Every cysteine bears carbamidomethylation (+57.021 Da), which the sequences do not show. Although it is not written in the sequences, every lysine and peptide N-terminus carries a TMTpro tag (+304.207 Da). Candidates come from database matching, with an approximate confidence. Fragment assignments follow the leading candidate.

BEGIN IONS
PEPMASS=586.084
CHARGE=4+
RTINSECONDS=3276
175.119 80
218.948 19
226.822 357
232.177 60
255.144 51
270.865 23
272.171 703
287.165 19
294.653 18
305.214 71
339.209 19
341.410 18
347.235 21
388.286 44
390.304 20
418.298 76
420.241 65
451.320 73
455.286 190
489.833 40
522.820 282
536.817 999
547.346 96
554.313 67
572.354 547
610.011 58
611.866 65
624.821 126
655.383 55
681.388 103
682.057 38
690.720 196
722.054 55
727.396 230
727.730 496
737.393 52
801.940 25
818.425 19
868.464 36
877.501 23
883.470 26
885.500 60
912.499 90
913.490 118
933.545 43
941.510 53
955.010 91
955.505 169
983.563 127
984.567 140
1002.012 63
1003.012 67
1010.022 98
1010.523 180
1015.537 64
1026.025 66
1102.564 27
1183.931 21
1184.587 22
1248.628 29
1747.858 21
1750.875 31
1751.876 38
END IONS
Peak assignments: 175.119 y1, 272.171 y2, 1248.628 y10, 624.821 y10(2+), 418.298 b1, 489.833 b3(2+), 547.346 b4(2+), 611.866 b5(2+), 655.383 b6(2+), 610.011 b10(3+), 690.720 b12(3+), 255.144 y2-NH3, 868.464 y7-NH3, 1015.537 y8-NH3, 1102.564 y9-NH3, 390.304 a1, 305.214 cleaved tag
Putative IDs:
- IQKDESFTNRLEPR [confident]
PTMs: only the fixed ones | Molecular formula: C90[13C]14H171N25[15N]4O31 | Monoisotopic mass: 2340.3047 Da | Explained intensity: 25% | Backbone bonds with an ion: 8 of 13 | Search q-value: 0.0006 | Stretches of unproven order: Q2-K3, F7-R10, L11-E12

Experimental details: Peptides were produced with trypsin as the protease. Acquisition was done on Orbitrap Fusion Lumos.